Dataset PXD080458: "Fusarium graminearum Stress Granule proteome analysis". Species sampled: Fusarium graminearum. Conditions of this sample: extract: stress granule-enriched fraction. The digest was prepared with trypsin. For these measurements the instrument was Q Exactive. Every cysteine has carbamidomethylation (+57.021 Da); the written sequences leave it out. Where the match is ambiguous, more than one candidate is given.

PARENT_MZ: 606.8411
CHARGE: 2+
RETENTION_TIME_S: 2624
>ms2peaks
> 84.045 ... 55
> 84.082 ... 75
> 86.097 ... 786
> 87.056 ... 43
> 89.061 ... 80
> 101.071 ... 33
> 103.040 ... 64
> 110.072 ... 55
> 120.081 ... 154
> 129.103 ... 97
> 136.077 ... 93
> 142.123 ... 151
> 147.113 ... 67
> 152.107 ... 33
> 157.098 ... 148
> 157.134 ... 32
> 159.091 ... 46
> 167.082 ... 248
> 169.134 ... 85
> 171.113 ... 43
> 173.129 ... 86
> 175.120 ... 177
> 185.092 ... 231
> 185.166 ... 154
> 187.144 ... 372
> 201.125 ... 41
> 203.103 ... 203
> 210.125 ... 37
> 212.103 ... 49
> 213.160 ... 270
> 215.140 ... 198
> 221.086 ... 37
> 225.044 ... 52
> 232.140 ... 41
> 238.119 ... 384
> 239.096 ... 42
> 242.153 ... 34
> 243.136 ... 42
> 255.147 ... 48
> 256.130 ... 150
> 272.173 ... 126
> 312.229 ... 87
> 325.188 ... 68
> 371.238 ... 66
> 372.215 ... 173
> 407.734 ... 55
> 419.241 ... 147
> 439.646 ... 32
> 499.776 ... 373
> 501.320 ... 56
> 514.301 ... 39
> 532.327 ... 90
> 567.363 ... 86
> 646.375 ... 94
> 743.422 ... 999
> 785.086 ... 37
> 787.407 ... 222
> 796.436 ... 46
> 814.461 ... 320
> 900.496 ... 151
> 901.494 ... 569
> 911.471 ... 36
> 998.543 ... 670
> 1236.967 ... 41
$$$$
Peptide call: LTPSAPNIFPR
Posterior probability: 99%
Precursor error: +1.1 ppm
Matched intensity: 69%
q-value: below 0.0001
Residues whose order the peaks leave open: L1-T2
Matched peaks: 175.120 = y1, 272.173 = y2, 419.241 = y3, 532.327 = y4, 646.375 = y5, 743.422 = y6, 372.215 = y6²⁺, 814.461 = y7, 407.734 = y7²⁺, 901.494 = y8, 998.543 = y9, 499.776 = y9²⁺, 215.140 = b2, 255.147 = y2-NH3, 187.144 = a2, 157.098 = internal PS-CO, 167.082 = internal PS-H2O, 185.092 = internal PS, 212.103 = internal PN, 238.119 = internal PSA-H2O, 256.130 = internal PSA, 325.188 = internal PNI, 86.097 = imm(L/I), 87.056 = imm(N), 120.081 = imm(F)